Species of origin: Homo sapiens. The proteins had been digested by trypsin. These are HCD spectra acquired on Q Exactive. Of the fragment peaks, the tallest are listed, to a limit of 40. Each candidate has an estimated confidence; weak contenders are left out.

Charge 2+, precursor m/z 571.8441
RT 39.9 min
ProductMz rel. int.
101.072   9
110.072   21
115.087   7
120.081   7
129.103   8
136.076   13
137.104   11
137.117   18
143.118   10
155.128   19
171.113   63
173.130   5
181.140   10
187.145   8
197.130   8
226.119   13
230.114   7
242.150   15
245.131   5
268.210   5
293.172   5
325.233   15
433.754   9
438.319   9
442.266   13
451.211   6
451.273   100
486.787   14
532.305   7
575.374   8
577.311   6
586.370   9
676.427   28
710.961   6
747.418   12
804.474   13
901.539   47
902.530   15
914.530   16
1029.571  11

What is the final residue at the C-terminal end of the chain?
K, lysine.

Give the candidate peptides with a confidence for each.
{"LGAPQTHLGLK[Label:13C(6)15N(2)]": "99%"}

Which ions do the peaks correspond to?
y1 155.13 | y2 268.21 | y3 325.23 | y4 438.32 | y5 575.37 | y6 676.43 | y7 804.47 | y8 901.54 | y8++ 451.27 | y9++ 486.79 | b2 171.11 | b3 242.15 | y1-H2O 137.12 | y8-H2O++ 442.27 | a2 143.12 | internal-PQ 226.12 | internal-QT 230.11 | internal-PQTHL 577.31 | imm. Q 101.07 | imm. H 110.07

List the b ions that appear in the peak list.
b2 and b3.

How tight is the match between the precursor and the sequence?
That is an error of +3.3 ppm, since the calculated m/z is 571.8422.